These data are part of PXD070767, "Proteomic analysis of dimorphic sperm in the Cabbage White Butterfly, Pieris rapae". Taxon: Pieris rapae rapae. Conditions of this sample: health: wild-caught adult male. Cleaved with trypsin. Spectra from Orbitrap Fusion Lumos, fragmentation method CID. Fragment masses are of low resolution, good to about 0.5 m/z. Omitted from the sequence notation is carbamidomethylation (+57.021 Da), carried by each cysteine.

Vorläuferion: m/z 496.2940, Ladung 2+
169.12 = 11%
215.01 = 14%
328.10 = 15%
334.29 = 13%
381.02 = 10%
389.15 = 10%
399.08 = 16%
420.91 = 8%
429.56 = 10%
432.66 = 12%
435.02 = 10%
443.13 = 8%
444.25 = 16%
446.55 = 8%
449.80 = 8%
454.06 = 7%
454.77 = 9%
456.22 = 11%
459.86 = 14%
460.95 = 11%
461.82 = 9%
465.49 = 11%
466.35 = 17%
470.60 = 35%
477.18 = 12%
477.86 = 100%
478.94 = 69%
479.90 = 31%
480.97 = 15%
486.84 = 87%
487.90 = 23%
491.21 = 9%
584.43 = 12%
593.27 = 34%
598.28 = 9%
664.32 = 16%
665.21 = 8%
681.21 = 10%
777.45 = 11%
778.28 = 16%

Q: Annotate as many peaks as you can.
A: 593.27: y5, 664.32: y6 +A, 777.45: y7 +L, 389.15: y7 2+, 446.55: y8 2+ +D, 215.01: b2 +VD, 328.10: b3 +L, 399.08: b4 +A, 456.22: b5 +G, 486.84: prec-H2O 2+, 665.21: y6 isotope

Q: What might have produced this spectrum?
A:
- VDLAGLYIK: 99%

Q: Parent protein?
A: Dynein beta chain, ciliary-like (PIBRA_LOCUS8274, A0A9P0XD60, Pieris brassicae), residues 2983 to 2991 (other genes whose proteins hold it: 1).

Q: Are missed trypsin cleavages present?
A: None.